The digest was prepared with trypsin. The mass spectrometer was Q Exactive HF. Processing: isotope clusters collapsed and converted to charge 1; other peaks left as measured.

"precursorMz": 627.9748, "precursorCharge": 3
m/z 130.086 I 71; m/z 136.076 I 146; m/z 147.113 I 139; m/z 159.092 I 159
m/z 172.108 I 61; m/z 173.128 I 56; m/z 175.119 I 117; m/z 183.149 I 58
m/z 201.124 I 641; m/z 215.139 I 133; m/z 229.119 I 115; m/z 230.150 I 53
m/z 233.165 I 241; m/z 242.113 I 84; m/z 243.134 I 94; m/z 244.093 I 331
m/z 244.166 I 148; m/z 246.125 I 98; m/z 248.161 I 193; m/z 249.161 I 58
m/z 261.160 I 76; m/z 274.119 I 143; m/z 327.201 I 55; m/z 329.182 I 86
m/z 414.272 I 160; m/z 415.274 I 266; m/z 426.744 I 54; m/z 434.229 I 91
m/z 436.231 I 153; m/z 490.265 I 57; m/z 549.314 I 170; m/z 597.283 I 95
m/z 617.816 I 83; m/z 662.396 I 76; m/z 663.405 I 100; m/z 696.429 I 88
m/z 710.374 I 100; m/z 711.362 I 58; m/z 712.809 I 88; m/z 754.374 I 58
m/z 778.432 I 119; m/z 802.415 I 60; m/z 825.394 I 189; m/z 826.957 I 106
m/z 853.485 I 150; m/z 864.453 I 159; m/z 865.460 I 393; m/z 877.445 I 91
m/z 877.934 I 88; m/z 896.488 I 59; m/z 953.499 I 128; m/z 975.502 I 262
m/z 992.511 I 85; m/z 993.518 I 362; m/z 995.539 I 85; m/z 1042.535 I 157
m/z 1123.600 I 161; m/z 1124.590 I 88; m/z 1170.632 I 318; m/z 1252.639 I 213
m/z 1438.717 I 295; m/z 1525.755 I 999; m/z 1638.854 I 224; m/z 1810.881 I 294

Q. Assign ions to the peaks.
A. 147.113 y1 | 248.161 y2 | 434.229 y4 | 597.283 y5 | 710.374 y6 | 825.394 y7 | 953.499 y8 | 1123.600 y10 | 1252.639 y11 | 1438.717 y12 | 1525.755 y13 | 1638.854 y14 | 877.445 y15++ | 1810.881 y16 | 244.093 b3 | 130.086 y1-NH3 | 230.150 y2-H2O | 617.816 y11-H2O++ | 711.362 y12-NH3++ | 754.374 y13-H2O++ | 173.128 int. IS-CO | 201.124 int. IS | 229.119 int. DI | 246.125 int. SW-CO | 274.119 int. SW | 136.076 imm(Y) | 159.092 imm(W)

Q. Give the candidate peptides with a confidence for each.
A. AGDISWEGLKDLYGETK
Confidence: high, 90%
Other candidates: none in contention